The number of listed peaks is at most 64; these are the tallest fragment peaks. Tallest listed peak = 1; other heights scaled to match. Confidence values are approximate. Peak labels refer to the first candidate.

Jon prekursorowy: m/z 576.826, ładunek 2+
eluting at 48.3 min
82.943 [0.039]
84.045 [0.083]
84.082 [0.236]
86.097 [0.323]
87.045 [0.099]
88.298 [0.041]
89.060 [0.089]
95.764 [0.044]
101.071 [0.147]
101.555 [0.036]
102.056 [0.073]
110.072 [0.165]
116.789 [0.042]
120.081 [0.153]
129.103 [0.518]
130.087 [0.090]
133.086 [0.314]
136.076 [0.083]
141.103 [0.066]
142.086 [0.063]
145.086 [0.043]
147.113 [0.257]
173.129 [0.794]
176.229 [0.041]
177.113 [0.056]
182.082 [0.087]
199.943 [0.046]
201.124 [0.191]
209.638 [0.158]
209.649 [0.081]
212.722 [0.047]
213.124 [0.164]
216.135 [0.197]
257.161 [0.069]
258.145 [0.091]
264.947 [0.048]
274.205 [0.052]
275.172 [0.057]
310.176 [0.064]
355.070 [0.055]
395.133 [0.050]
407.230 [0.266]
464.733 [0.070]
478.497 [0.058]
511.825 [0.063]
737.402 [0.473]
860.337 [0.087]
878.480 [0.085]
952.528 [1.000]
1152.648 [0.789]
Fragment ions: y_1 at 147.113, y_2 at 275.172, y_6 at 737.402, y_8 at 952.528, b_2 at 201.124, b_8 at 878.480, y_1-H2O at 129.103, y_1-NH3 at 130.087, y_2-H2O at 257.161, y_2-NH3 at 258.145, a_2 at 173.129, precursor at 1152.648, SK internal at 216.135, immonium Q-NH3 at 84.045, immonium K-NH3 at 84.082, immonium L/I at 86.097, immonium Q at 101.071, immonium F at 120.081
Proposed peptides:
1. TVSKFMAIQK (0.90)
PTMs: none
Elemental formula: C52H89N13O14S
Monoisotopic mass: 1151.6373 Da
Explained intensity: 67%
Backbone bonds with an ion: 4 of 9
Protein: Queuine tRNA-ribosyltransferase accessory subunit 2 (QTRT2, Q9H974)
Residues: 125-134
Organism: Homo sapiens

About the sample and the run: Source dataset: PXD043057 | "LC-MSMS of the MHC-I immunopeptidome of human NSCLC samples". Species of origin: Homo sapiens. Enzyme: none (no digestion step). Run on orbitrap.